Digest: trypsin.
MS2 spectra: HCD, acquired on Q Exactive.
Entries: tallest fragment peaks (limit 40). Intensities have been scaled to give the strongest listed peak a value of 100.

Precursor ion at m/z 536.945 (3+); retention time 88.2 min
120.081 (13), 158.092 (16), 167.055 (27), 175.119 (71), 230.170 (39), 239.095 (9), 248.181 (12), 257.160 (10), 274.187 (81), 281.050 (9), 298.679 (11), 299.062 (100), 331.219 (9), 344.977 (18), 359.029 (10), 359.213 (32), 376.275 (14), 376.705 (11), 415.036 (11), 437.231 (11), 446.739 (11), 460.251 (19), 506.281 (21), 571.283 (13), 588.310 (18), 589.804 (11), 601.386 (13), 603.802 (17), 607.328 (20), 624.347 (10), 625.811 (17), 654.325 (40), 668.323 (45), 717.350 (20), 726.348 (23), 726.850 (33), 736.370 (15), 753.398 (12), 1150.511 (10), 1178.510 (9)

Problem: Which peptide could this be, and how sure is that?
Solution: [TMT6plex]-EFTEREQGEVR
How sure: confident, 99%

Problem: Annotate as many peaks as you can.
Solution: imm(F) = 120.08, y1-NH3 = 158.09, y1 = 175.12, whole tag = 230.17, y2-NH3 = 257.16, y2 = 274.19, a1 = 331.22, b1 = 359.21, y7++ = 437.23, b5++ = 446.74, y4 = 460.25, b2 = 506.28, y5-NH3 = 571.28, y5 = 588.31, b8++ = 603.80, b3 = 607.33, y10++ = 625.81, b9++ = 668.32, y6 = 717.35, b4 = 736.37

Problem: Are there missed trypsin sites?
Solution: Missed cleavage count: 1; located after R5.

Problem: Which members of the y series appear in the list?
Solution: y1, y2, y4, y5, y6, y7 and y10.

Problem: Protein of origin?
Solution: Ubiquitin carboxyl-terminal hydrolase isozyme L1 (UCHL1, P09936), residues 203 to 213.

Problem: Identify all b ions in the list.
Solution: b1, b2, b3, b4, b5, b8 and b9.